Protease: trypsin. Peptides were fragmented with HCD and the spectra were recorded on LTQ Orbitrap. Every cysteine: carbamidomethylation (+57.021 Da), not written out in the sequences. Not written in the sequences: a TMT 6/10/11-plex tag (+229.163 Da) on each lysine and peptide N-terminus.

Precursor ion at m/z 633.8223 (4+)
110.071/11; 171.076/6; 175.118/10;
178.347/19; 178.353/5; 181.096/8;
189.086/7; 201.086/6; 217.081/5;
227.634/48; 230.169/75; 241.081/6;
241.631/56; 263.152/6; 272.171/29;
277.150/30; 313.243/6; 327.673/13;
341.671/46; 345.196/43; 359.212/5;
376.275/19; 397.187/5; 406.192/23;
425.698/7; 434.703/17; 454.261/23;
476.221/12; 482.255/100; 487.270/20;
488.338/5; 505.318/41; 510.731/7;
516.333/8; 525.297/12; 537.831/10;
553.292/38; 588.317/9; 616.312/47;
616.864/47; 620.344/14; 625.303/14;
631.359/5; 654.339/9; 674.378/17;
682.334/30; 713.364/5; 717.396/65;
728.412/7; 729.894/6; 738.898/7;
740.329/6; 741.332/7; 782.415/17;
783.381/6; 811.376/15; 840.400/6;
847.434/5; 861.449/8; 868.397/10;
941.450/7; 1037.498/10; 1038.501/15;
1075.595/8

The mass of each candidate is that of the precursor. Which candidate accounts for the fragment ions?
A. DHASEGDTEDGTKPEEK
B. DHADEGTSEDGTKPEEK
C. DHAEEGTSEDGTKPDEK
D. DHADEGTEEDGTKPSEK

C (DHAEEGTSEDGTKPDEK). Matched b and y ions: 7 for A, 7 for B, 21 for C and 7 for D.

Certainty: almost certain, 99%
Peak assignments:
  482.26 b2
  230.17 cleaved tag
  717.40 y4
  241.63 b2++
  616.86 y7++
  341.67 b4++
  345.20 b1
  505.32 y2
  553.29 b3
  277.15 b3++
  682.33 b4
  454.26 a2
  406.19 b5++
  376.28 y1
  674.38 y8++
  434.70 b6++
  782.42 y10++
  811.38 b5
  620.34 y3
  476.22 b7-H2O++
  525.30 a3
  110.07 imm H
  868.40 b6
  537.83 y5++
  654.34 a4
  861.45 y12++
  516.33 int. GTK
  738.90 y9++
  189.09 int. TS
  425.70 b6-H2O++
  840.40 a6
  783.38 a5
  729.89 y9-H2O++
  201.09 int. AE
  171.08 int. TS-H2O
  631.36 int. DGTK
  217.08 int. SE
  397.19 b5-H2O++
Another precursor seems to contribute: EQEPM(ox)PTVDSHEPR (3+, m/z 632.97): y1 175.12, y2 272.17, b2 487.27, b3 616.31, y5 625.30, b4 713.36, y6 740.33, y9 1037.50